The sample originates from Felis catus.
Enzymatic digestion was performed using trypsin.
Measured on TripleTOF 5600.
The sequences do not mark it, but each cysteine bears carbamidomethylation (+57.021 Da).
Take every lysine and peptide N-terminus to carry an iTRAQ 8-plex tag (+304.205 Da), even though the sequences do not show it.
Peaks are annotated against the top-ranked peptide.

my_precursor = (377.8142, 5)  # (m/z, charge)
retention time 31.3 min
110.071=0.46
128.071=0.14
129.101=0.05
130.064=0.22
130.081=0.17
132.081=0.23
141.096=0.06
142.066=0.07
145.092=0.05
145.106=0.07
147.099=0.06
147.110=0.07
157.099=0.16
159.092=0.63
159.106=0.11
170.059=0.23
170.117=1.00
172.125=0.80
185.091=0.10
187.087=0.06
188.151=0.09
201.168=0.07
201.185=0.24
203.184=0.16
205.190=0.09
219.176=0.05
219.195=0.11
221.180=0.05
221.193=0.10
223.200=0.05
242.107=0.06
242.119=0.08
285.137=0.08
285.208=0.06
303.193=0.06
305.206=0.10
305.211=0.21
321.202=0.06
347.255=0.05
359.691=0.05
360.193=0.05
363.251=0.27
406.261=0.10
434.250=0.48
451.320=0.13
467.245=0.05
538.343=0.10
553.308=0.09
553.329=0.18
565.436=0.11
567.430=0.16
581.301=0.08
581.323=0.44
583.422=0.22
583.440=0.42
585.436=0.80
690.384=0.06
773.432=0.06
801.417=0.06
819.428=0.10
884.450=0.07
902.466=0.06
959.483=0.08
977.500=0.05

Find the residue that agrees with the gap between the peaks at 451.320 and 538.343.
The interval measures 87.023 and matches serine (S), residue mass 87.032.

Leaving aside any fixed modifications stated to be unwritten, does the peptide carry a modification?
None.

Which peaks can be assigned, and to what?
110.071 is imm H, 159.092 is imm W, 305.211 is tag ion, 359.691 is b(3)^2, 406.261 is a(1), 434.250 is b(1), 451.320 is y(1), 538.343 is y(2), 553.329 is a(2), 581.323 is b(2), 690.384 is a(3), 801.417 is b(4)-18, 819.428 is b(4), 902.466 is b(5)-18, 959.483 is b(6)-18, 977.500 is b(6)

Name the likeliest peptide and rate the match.
EFHTTGLAWSK (0.99)